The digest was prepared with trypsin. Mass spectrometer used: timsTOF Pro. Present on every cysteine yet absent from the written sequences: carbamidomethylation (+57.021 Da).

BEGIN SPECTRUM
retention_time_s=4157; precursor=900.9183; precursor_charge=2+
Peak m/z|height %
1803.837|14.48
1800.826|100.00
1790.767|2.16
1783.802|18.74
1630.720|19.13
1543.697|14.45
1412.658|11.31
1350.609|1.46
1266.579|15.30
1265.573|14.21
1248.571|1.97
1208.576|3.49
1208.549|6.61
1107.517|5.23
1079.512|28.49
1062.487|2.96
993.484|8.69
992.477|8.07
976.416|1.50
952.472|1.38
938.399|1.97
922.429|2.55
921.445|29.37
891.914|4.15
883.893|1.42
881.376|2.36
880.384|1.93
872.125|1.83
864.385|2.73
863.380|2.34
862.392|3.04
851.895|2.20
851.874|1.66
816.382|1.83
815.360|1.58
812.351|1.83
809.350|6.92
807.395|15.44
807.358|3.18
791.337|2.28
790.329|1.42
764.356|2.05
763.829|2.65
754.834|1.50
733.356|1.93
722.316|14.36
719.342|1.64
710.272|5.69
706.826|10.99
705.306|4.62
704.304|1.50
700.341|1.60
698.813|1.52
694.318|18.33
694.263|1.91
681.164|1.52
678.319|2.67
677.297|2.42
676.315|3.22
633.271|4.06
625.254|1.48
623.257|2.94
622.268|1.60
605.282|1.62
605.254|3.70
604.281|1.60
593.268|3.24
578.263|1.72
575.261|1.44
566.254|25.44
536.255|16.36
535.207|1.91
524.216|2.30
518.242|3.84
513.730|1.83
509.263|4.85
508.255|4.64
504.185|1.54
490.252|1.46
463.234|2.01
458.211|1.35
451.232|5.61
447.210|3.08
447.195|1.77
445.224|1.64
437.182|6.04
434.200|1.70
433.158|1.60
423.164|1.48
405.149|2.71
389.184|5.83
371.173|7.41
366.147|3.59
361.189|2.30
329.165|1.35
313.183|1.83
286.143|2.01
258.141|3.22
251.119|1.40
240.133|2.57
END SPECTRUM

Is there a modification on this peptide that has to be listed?
No reportable modification.

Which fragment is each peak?
451.232: y3 +FER; 566.254: y4 +D; 694.318: y5 +Q; 807.395: y6 +L; 921.445: y7 +N; 992.477: y8 +A; 1079.512: y9 +S; 1208.549: y10 +E; 1265.573: y11 +G; 1412.658: y12 +F; 706.826: y12++; 1543.697: y13 +M; 1630.720: y14 +S; 258.141: b3 +VAS; 389.184: b4 +M; 536.255: b5 +F; 593.268: b6 +G; 722.316: b7 +E; 809.350: b8 +S; 880.384: b9 +A; 1107.517: b11 +NL; 1350.609: b13 +QD; 434.200: y3-NH3; 676.315: y5-H2O; 677.297: y5-NH3; 1062.487: y9-NH3; 1248.571: y11-NH3; 763.829: y13-NH3++; 807.358: y14-NH3++; 240.133: b3-H2O; 371.173: b4-H2O; 518.242: b5-H2O; 575.261: b6-H2O; 704.304: b7-H2O; 791.337: b8-H2O; 862.392: b9-H2O; 976.416: b10-H2O; 361.189: a4; 508.255: a5; 891.914: precursor-H2O++; 1800.826: precursor; 366.147: SMF internal; 437.182: ASMF internal; 993.484: y8 M+1; 1266.579: y11 M+1

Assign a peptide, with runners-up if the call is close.
VASMFGESANLQDFER (almost certain)

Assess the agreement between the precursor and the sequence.
With a calculated m/z of 900.9147, the error comes to +4.0 ppm.